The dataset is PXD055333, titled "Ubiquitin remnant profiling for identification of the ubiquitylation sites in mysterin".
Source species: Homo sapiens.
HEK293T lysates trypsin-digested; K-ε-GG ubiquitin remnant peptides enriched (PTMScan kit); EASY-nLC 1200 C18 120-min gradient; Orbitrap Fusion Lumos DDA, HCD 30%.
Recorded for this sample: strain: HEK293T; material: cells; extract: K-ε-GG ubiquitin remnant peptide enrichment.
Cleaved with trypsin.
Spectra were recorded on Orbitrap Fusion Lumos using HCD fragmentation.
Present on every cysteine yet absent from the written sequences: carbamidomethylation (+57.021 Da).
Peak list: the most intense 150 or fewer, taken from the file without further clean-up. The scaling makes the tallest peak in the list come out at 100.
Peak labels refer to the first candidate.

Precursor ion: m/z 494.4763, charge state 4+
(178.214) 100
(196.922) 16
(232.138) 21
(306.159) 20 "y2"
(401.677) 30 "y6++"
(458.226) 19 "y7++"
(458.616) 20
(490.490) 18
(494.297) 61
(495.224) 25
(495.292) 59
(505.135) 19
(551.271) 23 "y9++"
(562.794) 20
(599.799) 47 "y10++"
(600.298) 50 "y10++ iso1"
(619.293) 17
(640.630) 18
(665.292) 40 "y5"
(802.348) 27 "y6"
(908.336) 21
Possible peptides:
- MCK(+114.04)QDPSVLHTEEMR | high, 90%
Mods: a diglycine remnant of ubiquitin on K3 | Calculated monoisotopic mass: 1973.8758 Da | Error: +0.2 ppm | Backbone bonds with an ion: 6 of 14 | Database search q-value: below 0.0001 | Neutral mass: 1973.876 Da